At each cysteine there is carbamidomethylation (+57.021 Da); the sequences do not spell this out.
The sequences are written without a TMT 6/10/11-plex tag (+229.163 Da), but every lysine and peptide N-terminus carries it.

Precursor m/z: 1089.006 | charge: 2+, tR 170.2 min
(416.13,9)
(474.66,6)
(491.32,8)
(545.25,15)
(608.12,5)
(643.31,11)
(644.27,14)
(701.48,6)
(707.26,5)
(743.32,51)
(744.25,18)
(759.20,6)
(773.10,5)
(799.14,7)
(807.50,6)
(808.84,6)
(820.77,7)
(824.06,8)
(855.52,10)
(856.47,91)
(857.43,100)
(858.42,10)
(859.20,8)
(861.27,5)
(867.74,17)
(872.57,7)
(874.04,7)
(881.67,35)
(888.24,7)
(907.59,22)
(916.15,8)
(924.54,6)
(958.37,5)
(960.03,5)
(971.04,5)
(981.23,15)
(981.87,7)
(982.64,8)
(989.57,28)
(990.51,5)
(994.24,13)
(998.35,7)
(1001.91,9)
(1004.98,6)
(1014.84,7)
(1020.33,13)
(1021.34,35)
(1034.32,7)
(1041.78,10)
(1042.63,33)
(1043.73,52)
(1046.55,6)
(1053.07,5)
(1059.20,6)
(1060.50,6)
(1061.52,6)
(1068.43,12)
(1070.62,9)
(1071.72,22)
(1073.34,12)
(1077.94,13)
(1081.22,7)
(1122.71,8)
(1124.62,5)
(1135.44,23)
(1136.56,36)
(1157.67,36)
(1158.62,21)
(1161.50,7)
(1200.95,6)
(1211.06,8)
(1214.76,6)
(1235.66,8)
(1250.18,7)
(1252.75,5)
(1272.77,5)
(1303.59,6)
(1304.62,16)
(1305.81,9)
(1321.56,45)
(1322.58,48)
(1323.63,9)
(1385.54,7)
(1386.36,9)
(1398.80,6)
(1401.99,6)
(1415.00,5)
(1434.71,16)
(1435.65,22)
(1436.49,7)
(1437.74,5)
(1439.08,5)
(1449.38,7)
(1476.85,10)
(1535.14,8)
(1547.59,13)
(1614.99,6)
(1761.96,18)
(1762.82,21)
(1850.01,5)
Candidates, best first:
- EADVVIWDGGNNDFSFY | 0.99
Molecular formula: C97[13C]4H138N21[15N]O32 | Monoisotopic mass: 2175.9952 Da | Backbone bonds with an ion: 9 of 16 | Protein match: Cobalamin synthesis protein P47K (PAPYR_6463, A0ABQ8UME8) | Location: 778-794 | Termini: one end was not made by the enzyme
Ions assigned:
* 416.13 = y3
* 545.25 = b3
* 644.27 = b4
* 743.32 = b5
* 744.25 = b5 isotope
* 856.47 = b6
* 1020.33 = y9
* 1042.63 = b7
* 1135.44 = y10
* 1157.67 = b8
* 1158.62 = b8 isotope
* 1214.76 = b9
* 1303.59 = y11-H2O
* 1304.62 = y11-NH3
* 1305.81 = y11-NH3 isotope
* 1321.56 = y11
* 1385.54 = b11
* 1434.71 = y12
* 1761.96 = b14
* 1762.82 = b14 isotope

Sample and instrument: Material from Paratrimastix pyriformis was analysed. The sample: material: cells; tmt channels: differential centrifugation subcellular fractions (LOPIT). The digest was prepared with trypsin. Spectra were recorded on Orbitrap Fusion using CID fragmentation. The fragment scans are low resolution (about ±0.5 m/z).